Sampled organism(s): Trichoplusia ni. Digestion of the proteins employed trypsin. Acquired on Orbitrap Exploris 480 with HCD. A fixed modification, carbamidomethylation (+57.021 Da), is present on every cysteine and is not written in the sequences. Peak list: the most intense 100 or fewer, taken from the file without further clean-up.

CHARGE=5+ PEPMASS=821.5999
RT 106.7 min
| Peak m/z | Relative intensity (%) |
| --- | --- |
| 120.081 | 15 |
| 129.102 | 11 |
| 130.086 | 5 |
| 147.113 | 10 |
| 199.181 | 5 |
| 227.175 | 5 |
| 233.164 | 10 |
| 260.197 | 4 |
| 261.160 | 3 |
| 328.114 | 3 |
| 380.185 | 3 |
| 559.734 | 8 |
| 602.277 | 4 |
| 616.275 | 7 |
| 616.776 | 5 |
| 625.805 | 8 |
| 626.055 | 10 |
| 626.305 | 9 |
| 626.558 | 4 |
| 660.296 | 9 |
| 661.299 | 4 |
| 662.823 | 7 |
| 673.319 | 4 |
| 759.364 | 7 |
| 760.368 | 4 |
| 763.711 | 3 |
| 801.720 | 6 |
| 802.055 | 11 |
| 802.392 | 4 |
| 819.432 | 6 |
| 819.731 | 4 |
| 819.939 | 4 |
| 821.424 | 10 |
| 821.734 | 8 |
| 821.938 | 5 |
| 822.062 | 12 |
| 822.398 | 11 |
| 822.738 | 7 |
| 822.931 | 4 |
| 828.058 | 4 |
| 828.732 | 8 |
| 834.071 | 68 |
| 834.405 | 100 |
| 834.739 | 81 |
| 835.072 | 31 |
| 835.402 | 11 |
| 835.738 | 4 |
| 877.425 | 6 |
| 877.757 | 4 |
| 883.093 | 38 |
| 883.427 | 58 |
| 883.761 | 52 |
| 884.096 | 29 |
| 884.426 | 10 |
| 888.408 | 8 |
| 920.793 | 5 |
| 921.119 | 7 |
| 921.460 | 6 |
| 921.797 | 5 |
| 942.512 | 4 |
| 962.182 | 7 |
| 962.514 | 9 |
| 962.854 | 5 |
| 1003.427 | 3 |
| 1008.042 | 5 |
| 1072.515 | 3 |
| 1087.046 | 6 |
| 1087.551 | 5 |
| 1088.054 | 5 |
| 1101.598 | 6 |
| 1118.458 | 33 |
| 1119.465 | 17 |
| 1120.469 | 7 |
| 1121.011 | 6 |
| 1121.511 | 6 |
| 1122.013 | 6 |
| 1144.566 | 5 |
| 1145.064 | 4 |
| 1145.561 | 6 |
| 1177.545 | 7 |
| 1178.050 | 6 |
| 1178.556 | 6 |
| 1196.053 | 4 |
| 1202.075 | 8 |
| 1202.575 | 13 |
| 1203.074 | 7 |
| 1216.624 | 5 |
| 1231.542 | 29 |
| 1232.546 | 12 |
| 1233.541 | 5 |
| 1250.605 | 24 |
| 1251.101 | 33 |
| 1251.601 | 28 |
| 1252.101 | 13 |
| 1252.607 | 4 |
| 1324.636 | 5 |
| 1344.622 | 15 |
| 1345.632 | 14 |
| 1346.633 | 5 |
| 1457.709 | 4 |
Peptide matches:
  DRTTGEVEDDLLIFPDDCEFVRVGECTTGRVYVLK	99%
Modifications: only the fixed ones | Elemental formula: C177H279N47O61S2 | Monoisotopic mass: 4102.9616 Da | Mass error: +0.4 ppm | Intensity explained: 79% | Observed mass: 4102.963 Da | Stretches of unproven order: D1-E6, C18-E19, F20-V33
Ion assignments:
y1	147.113
y2	260.197
y16 2+	942.512
y18 2+	1087.046
y19 2+	1144.566
y20 2+	1202.075
y20 3+	801.720
y21 2+	1250.605
y21 3+	834.071
y22 3+	883.093
y23 3+	920.793
b6	660.296
b7	759.364
b7 2+	380.185
b8	888.408
b9	1003.427
b10	1118.458
b10 2+	559.734
b11	1231.542
b11 2+	616.275
b12	1344.622
b13	1457.709
y1-H2O	129.102
y1-NH3	130.086
internal LL-CO	199.181
internal LL	227.175
internal IF-CO	233.164
internal IF	261.160
internal PDD	328.114
imm. F	120.081
b11 2+ isotope	616.776
b6 isotope	661.299
b7 isotope	760.368
y20 3+ isotope	802.055
y20 3+ 2nd isotope	802.392
y21 3+ isotope	834.405
y21 3+ 2nd isotope	834.739
y21 3+ 3rd isotope	835.072
y22 3+ isotope	883.427
y22 3+ 2nd isotope	883.761
y22 3+ 3rd isotope	884.096
y23 3+ isotope	921.119
y23 3+ 2nd isotope	921.460
y23 3+ 3rd isotope	921.797
y18 2+ isotope	1087.551
y18 2+ 2nd isotope	1088.054
b10 isotope	1119.465
b10 2nd isotope	1120.469
y19 2+ isotope	1145.064
y19 2+ 2nd isotope	1145.561
y20 2+ isotope	1202.575
y20 2+ 2nd isotope	1203.074
b11 isotope	1232.546
b11 2nd isotope	1233.541
y21 2+ isotope	1251.101
y21 2+ 2nd isotope	1251.601
y21 2+ 3rd isotope	1252.101
b12 isotope	1345.632
b12 2nd isotope	1346.633